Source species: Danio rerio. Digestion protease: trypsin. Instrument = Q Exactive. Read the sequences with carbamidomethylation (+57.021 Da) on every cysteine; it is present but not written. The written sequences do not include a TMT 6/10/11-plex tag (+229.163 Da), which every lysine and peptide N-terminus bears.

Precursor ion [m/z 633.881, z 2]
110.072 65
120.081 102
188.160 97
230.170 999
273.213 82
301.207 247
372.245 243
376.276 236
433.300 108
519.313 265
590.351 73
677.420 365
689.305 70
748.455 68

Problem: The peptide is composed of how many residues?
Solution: It contains 8 residues.

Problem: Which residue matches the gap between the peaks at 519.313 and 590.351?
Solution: The interval measures 71.038 and matches alanine (A), residue mass 71.037.

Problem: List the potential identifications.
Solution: AAFAPFGK (confidence 99%)

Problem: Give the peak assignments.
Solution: immonium F at 120.081, cleaved tag at 230.170, a1 at 273.213, b1 at 301.207, b2 at 372.245, y1 at 376.276, y2 at 433.300, b3 at 519.313, b4 at 590.351, y4 at 677.420, y5 at 748.455